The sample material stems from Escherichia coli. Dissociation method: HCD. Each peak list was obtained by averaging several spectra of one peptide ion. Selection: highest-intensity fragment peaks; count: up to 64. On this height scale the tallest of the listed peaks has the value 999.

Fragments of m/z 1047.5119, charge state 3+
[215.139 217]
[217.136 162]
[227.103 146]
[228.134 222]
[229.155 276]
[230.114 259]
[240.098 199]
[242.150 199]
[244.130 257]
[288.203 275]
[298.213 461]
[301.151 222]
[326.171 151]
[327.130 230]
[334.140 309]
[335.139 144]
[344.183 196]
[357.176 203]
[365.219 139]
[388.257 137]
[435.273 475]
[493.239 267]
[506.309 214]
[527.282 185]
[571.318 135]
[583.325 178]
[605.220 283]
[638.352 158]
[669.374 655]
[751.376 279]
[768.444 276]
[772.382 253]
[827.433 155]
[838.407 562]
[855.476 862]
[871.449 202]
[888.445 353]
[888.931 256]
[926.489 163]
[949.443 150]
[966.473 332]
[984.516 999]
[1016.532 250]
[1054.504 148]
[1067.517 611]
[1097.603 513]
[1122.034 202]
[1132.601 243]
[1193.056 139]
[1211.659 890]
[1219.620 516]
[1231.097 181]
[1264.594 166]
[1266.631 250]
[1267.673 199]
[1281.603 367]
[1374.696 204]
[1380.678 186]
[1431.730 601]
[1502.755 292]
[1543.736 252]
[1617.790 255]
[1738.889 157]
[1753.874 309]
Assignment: AIILGSFSGSTPNDYDAGYNLESVYAFLR (confidence 99%)
Mods: none
Formula: C143H210N34O46
Protein match: Murein tetrapeptide carboxypeptidase (ldcA, P76008)
Residues: 227-255
Taxon: Escherichia coli
Order taken from the database: A1-I3, L4-Y15, Y19-N20, L28-R29
Fragment annotation:
* 288.203 = y2
* 435.273 = y3
* 506.309 = y4
* 669.374 = y5
* 768.444 = y6
* 855.476 = y7
* 984.516 = y8
* 1097.603 = y9
* 1374.696 = y11
* 1431.730 = y12
* 1502.755 = y13
* 1617.790 = y14
* 298.213 = b3
* 1016.532 = b11-H2O
* 228.134 = internal-NL
* 327.130 = internal-PND
* 335.139 = internal-GYN
* 357.176 = internal-NLE
* 605.220 = internal-PNDYD